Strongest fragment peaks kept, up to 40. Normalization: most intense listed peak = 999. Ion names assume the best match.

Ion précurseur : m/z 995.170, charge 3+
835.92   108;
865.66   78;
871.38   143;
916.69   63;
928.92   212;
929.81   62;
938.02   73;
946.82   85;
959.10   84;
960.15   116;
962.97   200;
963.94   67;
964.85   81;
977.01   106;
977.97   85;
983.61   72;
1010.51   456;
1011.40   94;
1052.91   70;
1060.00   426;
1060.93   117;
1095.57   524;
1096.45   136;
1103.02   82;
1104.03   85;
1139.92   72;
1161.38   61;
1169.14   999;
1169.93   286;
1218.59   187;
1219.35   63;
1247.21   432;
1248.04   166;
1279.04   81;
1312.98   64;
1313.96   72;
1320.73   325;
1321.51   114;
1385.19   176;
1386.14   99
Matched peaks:
835.92 y15++
865.66 b8
871.38 y16++
916.69 y9
928.92 y17++
1010.51 y18++
1060.00 y19++
1095.57 y20++
1169.14 y21++
1218.59 y22++
1247.21 y23++
1279.04 b23++
1320.73 y24++
1385.19 y25++
Proposed peptides: {"LTEFGVFAVYDASN[Deamidated]RPIWTSTAQPSPK": "70%", "LTEFGVFAVYDASNRPIWTSTAQ[Deamidated]PSPK": "15%"}
These differ only in where the modification sits.
Precursor neutral mass: 2982.488 Da

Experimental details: The sample was sourced from Selaginella moellendorffii. Sample details: run type: fraction series; material: green tissue; extract: native protein extract, size exclusion chromatography; fraction: SEC fraction 23. Protease used: trypsin. Acquisition was done on Orbitrap Fusion Lumos. Fragments were measured at unit resolution, so match them within 0.5 m/z.